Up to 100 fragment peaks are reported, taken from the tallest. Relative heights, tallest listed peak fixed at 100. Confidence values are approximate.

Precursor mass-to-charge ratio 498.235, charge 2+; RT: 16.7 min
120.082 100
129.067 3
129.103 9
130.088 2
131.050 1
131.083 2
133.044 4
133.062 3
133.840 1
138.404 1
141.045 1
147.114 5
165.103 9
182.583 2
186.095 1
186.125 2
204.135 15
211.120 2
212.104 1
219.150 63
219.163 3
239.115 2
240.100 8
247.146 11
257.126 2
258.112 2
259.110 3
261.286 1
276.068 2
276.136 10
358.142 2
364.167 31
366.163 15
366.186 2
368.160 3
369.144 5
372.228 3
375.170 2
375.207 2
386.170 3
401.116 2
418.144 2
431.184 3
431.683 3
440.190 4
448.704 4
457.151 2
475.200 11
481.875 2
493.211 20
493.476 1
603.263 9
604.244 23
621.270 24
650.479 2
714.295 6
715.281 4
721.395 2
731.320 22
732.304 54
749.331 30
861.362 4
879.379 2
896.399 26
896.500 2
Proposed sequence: VFQQEC(cam)GK [very strong]
Mods: carbamidomethylation on C6
Formula: C42H66N12O14S
Calculated mass: 994.4542 Da
Intensity explained: 86%
From protein: Golgin subfamily A member 2 (LOC113501252, A0A7E5WBU3)
Protein positions: 621-628
Annotation: imm F 120.082; a2 219.150; y6-NH3 732.304; y3 364.167; y6 749.331; y7 896.399; y5 621.270; y5-NH3 604.244; y6-H2O 731.320; y4 493.211; y6-H2O^2+ 366.163; y2 204.135; y4-H2O 475.200; b2 247.146; int(FQ) 276.136; y5-H2O 603.263; y1-H2O 129.103; int(QE-H2O) 240.100; y1 147.114; y7-NH3^2+ 440.190; y7^2+ 448.704; imm C(cam) 133.044; int(QQE-H2O) 368.160; int(QQE) 386.170; y2-H2O 186.125; int(QQ) 257.126; int(QE) 258.112; y1-NH3 130.088; y7-NH3 879.379; int(QEC(cam)) 418.144; b3 375.207; y6^2+ 375.170

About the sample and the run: Organism of origin: Trichoplusia ni. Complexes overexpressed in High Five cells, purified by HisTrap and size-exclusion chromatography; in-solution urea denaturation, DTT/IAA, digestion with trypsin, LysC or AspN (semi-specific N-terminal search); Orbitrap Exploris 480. Conditions of this sample: strain: High Five cells; material: purified recombinant human UBR4/KCMF1/CALM1 complex with copurified insect proteins; extract: HisTrap affinity and size-exclusion purification. Proteolysis: trypsin. For these measurements the instrument was Orbitrap Exploris 480 and fragmentation was done by HCD.